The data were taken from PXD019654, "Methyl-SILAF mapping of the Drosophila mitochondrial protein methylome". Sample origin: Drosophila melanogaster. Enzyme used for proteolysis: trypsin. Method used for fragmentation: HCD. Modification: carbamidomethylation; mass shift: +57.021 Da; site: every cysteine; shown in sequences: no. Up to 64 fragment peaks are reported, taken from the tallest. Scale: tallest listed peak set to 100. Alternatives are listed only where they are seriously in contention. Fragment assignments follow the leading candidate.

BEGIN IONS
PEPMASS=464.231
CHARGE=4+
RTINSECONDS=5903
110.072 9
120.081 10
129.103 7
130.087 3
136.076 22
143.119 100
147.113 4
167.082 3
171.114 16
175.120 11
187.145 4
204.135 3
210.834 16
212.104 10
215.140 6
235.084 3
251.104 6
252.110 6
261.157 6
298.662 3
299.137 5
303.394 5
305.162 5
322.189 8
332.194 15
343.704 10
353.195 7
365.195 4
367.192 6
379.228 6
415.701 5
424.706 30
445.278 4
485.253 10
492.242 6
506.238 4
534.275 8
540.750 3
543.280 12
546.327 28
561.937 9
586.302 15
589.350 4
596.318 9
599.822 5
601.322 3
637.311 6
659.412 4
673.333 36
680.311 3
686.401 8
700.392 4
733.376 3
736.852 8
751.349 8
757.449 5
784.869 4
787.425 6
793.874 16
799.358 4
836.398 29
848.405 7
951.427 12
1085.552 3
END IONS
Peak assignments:
ion	m/z
y1	175.120
y2	322.189
y3	485.253
y4	586.302
y5	673.333
y6	836.398
y7	951.427
y10²⁺	680.311
y11²⁺	736.852
y12²⁺	793.874
y13³⁺	561.937
b2	171.114
y2-NH3	305.162
y12-H2O²⁺	784.869
a2	143.119
int. PN	212.104
int. YS	251.104
int. PNIRD	596.318
int. PNIRDH	733.376
imm H	110.072
imm F	120.081
imm Y	136.076
Hits:
- GLPNIRDHDYSTYFR - 0.99
Elemental formula: C83H120N24O25
Matched intensity: 55%
Bonds covered: 11 of 14
Observed mass: 1852.895 Da
Order not shown by the fragments: G1-L2, R6-H8
Likely interfering peptide: NHIVHVSPSNLITIAGGK (4+, m/z 465.02): y1 147.113, y2 204.135, b2 252.110, y3 261.157, y4 332.194, b3 365.195, y5 445.278, y6 546.327, b5 601.322, y7 659.412, b6 700.392, b7 787.425, b10 1085.552